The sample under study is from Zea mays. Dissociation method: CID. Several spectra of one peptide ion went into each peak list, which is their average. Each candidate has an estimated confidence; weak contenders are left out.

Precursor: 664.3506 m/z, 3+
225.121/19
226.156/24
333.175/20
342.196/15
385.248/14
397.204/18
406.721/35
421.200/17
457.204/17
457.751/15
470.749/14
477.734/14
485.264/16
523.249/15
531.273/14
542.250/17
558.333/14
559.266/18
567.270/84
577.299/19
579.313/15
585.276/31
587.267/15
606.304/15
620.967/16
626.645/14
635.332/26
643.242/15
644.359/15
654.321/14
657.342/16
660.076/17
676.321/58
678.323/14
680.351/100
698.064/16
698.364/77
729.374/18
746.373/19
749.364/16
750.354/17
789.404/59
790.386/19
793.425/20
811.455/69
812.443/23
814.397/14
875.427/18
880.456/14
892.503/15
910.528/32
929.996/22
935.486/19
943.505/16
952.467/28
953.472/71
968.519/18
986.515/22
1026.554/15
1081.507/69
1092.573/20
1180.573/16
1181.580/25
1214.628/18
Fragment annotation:
| m/z | ion |
|---|---|
| 676.321 | y5 |
| 789.404 | y6 +I |
| 952.467 | y7 +Y |
| 1081.507 | y8 +E |
| 1180.573 | y9 +V |
| 397.204 | b4 |
| 585.276 | b6 +ST |
| 698.364 | b7 +I |
| 567.270 | b6-H2O |
| 680.351 | b7-H2O |
| 892.503 | b9-H2O |
| 342.196 | int. IVE |
Candidate: PVAESTIIVEYIDEVWK
Conf.: confident, 99%
Runners-up: -
Modified residues: none
Molecular formula: C93H143N19O29
Share of listed intensity explained: 36%
Backbone bonds with an ion: 8 of 16
Taxon: Zea mays
Stretches of unproven order: P1-E4, S5-T6, D13-K17